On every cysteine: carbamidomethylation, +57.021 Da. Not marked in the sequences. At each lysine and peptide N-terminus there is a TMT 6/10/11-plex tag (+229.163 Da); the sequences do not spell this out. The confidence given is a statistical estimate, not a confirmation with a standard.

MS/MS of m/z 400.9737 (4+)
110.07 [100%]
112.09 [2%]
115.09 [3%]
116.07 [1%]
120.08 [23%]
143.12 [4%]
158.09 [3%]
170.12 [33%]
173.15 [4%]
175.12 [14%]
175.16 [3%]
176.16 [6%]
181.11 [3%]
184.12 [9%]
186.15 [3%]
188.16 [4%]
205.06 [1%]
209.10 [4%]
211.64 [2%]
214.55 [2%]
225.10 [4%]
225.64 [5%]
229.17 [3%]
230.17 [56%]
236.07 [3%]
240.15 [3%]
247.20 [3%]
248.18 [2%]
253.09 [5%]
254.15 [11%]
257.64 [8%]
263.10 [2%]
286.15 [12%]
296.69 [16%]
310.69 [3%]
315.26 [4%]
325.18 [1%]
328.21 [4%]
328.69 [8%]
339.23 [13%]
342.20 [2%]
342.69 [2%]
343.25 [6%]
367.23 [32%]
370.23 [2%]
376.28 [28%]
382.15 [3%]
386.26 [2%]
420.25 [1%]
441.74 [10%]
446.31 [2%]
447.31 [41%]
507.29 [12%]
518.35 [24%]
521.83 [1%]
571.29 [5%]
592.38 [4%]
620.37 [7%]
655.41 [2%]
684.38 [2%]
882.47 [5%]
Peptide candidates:
1. HM[+15.9949]GLFDHAAK, confident, 99%
Mods: oxidation on M2
Formula: C66[13C]8H115N17[15N]2O18S
Precursor error: +3.7 ppm
Bond coverage: 8 of 9
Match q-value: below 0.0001
Source protein: Isocitrate dehydrogenase [NAD] subunit alpha, mitochondrial (Idh3a, Q9D6R2)
Protein's organism: Mus musculus
Order not fixed by the main ion series: F5-D6
Assigned peaks:
m/z 376.28: y1
m/z 447.31: y2
m/z 518.35: y3
m/z 655.41: y4
m/z 328.21: y4^2
m/z 367.23: b1
m/z 184.12: b1^2
m/z 257.64: b2^2
m/z 571.29: b3
m/z 286.15: b3^2
m/z 684.38: b4
m/z 342.69: b4^2
m/z 507.29: y7-17^2
m/z 620.37: b4-64
m/z 882.47: b6-64
m/z 339.23: a1
m/z 181.11: int(HA-28)
m/z 205.06: int(M[+15.9949]G)
m/z 209.10: int(HA)
m/z 225.10: int(DH-28)
m/z 253.09: int(DH)
m/z 263.10: int(FD)
m/z 110.07: Imm-H
m/z 120.08: Imm-F
m/z 230.17: cleaved tag

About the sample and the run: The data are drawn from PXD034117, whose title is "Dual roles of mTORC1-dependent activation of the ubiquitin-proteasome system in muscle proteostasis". Taxonomy: Mus musculus. The sample: material: skeletal muscle. The digestion used trypsin. The spectra were recorded on Q Exactive HF.